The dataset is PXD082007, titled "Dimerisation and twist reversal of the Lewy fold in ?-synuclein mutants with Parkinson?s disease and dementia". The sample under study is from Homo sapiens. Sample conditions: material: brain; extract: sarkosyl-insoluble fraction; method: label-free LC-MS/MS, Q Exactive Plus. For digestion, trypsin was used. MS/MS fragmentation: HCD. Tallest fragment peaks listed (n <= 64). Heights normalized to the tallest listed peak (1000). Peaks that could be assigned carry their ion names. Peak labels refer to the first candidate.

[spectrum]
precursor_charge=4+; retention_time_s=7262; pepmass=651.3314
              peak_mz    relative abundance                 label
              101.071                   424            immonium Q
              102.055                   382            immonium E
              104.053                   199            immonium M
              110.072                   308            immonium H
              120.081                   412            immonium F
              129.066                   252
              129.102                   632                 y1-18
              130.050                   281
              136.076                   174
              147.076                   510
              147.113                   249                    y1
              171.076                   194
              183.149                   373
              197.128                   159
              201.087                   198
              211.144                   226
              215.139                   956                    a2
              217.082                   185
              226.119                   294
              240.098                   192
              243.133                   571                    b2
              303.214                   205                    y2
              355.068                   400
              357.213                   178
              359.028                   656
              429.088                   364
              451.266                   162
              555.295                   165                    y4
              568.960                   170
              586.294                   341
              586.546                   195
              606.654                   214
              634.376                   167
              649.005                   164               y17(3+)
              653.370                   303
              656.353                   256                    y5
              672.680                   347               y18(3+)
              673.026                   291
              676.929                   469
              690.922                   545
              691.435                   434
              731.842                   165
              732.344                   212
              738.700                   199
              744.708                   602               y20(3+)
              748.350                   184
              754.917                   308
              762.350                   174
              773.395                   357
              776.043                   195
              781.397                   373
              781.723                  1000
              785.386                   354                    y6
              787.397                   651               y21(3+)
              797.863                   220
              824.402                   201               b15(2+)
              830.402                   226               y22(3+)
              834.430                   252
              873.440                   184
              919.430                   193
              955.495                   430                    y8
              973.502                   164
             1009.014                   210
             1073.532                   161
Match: LEQSEAQLGRGSFMLGLETHDRK
How sure: 99%
Elemental formula: C110H180N34O37S | Matched intensity: 38% | Bonds covered: 11 of 22 | Source protein: COP9 signalosome complex subunit 5 (COPS5, Q92905) | Location: 273-295 | Precursor neutral mass: 2601.296 Da